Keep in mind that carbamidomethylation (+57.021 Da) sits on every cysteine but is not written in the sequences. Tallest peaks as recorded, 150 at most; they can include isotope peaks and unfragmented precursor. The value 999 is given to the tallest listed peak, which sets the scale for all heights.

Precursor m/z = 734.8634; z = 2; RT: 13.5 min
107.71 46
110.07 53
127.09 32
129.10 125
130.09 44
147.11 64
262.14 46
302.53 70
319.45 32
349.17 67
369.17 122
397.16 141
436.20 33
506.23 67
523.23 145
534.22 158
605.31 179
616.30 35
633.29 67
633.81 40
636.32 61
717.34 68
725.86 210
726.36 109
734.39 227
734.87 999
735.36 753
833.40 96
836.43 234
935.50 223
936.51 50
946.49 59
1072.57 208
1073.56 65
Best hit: AMGHHVTVISSSDK
Match probability: 99%
Alternatives: none in contention
Modified residues: none
Molecular formula: C61H101N19O21S
Calculated mass: 1467.7140 Da
Explained intensity: 90%
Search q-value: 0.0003
Observed mass: 1467.712 Da
Order taken from the database: A1-M2, T7-V8
Explained peaks: 147.11 y1, 262.14 y2, 349.17 y3, 436.20 y4, 523.23 y5, 636.32 y6, 836.43 y8, 935.50 y9, 1072.57 y10, 605.31 y11^2+, 633.81 y12^2+, 397.16 b4, 534.22 b5, 633.29 b6, 833.40 b8, 946.49 b9, 129.10 y1-H2O, 130.09 y1-NH3, 369.17 a4, 506.23 a5, 725.86 precursor-H2O^2+, 734.87 precursor^2+, 110.07 imm. H, 726.36 precursor-H2O^2+ isotope, 735.36 precursor^2+ isotope, 936.51 y9 isotope, 1073.56 y10 isotope

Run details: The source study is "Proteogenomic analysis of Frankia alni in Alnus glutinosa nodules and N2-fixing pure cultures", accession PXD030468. Recorded for this sample: organism: Frankia alni; strain: ACN14a. The digesting enzyme was trypsin. The peptides were measured on Q Exactive HF.